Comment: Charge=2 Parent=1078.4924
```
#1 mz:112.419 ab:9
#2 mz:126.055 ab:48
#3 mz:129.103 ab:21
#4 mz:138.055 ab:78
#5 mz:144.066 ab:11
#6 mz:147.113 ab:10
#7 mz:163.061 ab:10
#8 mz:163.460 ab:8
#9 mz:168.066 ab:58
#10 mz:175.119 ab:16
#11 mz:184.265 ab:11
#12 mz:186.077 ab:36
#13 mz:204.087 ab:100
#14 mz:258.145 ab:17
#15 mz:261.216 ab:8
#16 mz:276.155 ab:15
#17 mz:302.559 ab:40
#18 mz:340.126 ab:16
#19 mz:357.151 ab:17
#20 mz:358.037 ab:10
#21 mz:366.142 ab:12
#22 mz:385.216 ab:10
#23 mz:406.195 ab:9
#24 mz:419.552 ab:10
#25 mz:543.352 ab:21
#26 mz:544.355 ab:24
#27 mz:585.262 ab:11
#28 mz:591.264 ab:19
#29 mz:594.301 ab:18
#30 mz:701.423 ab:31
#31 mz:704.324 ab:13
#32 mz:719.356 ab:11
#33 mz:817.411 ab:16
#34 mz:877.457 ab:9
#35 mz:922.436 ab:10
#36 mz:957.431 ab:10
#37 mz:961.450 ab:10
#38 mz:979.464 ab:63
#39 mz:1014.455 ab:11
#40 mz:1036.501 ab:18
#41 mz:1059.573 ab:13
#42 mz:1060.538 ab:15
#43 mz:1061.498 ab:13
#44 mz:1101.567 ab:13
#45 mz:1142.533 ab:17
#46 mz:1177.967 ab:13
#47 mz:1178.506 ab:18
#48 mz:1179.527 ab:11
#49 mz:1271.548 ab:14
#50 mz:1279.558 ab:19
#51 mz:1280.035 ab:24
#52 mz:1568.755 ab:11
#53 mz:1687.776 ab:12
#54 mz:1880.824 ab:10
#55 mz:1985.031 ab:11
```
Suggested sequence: [Carbamidomethyl]-ANGGIDTEQAYPYKAEDEK [more likely than not, 65%]; something unlisted [less likely, 35%]
Ions assigned:
```
#1 mz:112.419 ab:9 n/a
#2 mz:126.055 ab:48 n/a
#3 mz:129.103 ab:21 y1-H2O+
#4 mz:138.055 ab:78 n/a
#5 mz:144.066 ab:11 n/a
#6 mz:147.113 ab:10 y1+
#7 mz:163.061 ab:10 n/a
#8 mz:163.460 ab:8 n/a
#9 mz:168.066 ab:58 n/a
#10 mz:175.119 ab:16 n/a
#11 mz:184.265 ab:11 n/a
#12 mz:186.077 ab:36 n/a
#13 mz:204.087 ab:100 n/a
#14 mz:258.145 ab:17 y2-H2O+
#15 mz:261.216 ab:8 n/a
#16 mz:276.155 ab:15 y2+
#17 mz:302.559 ab:40 n/a
#18 mz:340.126 ab:16 b4-NH3+
#19 mz:357.151 ab:17 b4+
#20 mz:358.037 ab:10 n/a
#21 mz:366.142 ab:12 n/a
#22 mz:385.216 ab:10 n/a
#23 mz:406.195 ab:9 n/a
#24 mz:419.552 ab:10 n/a
#25 mz:543.352 ab:21 n/a
#26 mz:544.355 ab:24 n/a
#27 mz:585.262 ab:11 b6+
#28 mz:591.264 ab:19 y5+
#29 mz:594.301 ab:18 n/a
#30 mz:701.423 ab:31 n/a
#31 mz:704.324 ab:13 internal PYKAED
#32 mz:719.356 ab:11 y6+
#33 mz:817.411 ab:16 n/a
#34 mz:877.457 ab:9 n/a
#35 mz:922.436 ab:10 n/a
#36 mz:957.431 ab:10 y17++
#37 mz:961.450 ab:10 n/a
#38 mz:979.464 ab:63 y8+
#39 mz:1014.455 ab:11 b10+
#40 mz:1036.501 ab:18 n/a
#41 mz:1059.573 ab:13 n/a
#42 mz:1060.538 ab:15 n/a
#43 mz:1061.498 ab:13 n/a
#44 mz:1101.567 ab:13 n/a
#45 mz:1142.533 ab:17 y9+
#46 mz:1177.967 ab:13 n/a
#47 mz:1178.506 ab:18 n/a
#48 mz:1179.527 ab:11 n/a
#49 mz:1271.548 ab:14 n/a
#50 mz:1279.558 ab:19 n/a
#51 mz:1280.035 ab:24 n/a
#52 mz:1568.755 ab:11 n/a
#53 mz:1687.776 ab:12 n/a
#54 mz:1880.824 ab:10 b17+
#55 mz:1985.031 ab:11 n/a
```

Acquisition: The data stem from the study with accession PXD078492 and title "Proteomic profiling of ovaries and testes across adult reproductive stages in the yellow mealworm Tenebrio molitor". This one is from Tenebrio molitor. Sample conditions: material: ovary; time: 1 days post-eclosion. Peptides were produced with trypsin as the protease. Fragment spectra were generated by HCD and measured on Q Exactive HF.